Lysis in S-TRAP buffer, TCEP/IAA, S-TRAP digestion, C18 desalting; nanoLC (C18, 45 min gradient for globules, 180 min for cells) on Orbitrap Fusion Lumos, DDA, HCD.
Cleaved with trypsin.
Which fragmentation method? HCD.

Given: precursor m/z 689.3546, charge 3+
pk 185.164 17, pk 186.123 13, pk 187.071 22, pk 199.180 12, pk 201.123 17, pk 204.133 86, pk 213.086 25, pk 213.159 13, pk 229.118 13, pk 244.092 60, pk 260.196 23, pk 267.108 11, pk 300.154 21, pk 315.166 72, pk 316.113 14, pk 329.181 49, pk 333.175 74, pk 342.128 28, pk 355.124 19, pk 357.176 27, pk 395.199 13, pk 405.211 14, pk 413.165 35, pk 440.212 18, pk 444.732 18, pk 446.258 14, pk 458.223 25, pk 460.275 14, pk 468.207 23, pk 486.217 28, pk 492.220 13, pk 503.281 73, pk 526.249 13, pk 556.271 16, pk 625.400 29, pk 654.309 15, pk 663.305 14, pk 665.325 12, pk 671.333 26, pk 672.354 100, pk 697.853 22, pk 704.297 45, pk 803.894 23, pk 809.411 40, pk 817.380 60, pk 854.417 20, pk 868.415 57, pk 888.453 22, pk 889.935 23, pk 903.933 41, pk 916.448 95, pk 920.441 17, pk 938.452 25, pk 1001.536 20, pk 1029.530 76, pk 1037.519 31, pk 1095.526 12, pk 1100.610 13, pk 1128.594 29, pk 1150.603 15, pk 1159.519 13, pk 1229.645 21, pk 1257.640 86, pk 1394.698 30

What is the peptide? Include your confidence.
YGDRPDLVLVEHPDEALK - 99%

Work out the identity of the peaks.
  672.35 y6+
  916.45 b8+
  1257.64 b11+
  1029.53 b9+
  817.38 b7+
  868.42 b15++
  704.30 b6+
  903.93 b16++
  809.41 y7+
  413.17 int(PDEA)
  1037.52 y9+
  1394.70 b12+
  1128.59 b10+
  342.13 int(PDE)
  938.45 y8+
  213.09 int(PD)
  260.20 y2+
  803.89 b14++
  697.85 b12++
  888.45 a8+
  1229.65 a11+
  1001.54 a9+
  920.44 y8-H2O+
  185.16 int(LV-CO)
  201.12 int(DL-CO)
  1150.60 y10+
  405.21 y7++
  460.28 y4+
  316.11 int(DEA)
  526.25 int(PDEAL)
  213.16 int(LV)
  229.12 int(DL)
  1100.61 a10+
  492.22 b4+
  267.11 int(EH)